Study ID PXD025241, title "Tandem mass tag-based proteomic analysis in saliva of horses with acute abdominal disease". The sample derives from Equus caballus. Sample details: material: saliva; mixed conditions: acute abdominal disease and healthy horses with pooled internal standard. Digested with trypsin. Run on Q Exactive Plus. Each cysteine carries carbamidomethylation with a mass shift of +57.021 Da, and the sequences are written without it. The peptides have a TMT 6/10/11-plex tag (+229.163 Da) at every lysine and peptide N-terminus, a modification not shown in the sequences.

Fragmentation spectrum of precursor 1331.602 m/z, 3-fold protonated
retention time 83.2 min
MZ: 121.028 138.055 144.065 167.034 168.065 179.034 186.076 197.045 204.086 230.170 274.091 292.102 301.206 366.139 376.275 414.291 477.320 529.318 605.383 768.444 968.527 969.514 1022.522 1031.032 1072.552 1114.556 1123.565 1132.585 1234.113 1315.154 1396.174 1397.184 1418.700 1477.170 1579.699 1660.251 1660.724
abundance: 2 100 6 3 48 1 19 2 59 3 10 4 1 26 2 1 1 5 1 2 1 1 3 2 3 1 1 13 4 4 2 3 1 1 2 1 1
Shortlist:
* ALDNSSLYAEYQTK with an N-glycan of about 1931 Da, composition not settled, taking the precursor as the M+1 isotope peak - good, 90%
Observed mass: 3991.784 Da
Peak annotations: 138.055 HexNAc fragment oxonium, 144.065 HexNAc fragment oxonium, 168.065 HexNAc-2H2O oxonium, 186.076 HexNAc-H2O oxonium, 204.086 HexNAc oxonium, 230.170 intact tag, 301.206 b1, 366.139 HexHexNAc oxonium, 376.275 y1, 414.291 b2, 477.320 y2, 529.318 b3, 605.383 y3, 768.444 y4, 968.527 y6, 1114.556 y7-NH3, 1132.585 Y1++, 1234.113 Y2++, 1315.154 Y3++, 1396.174 Y4++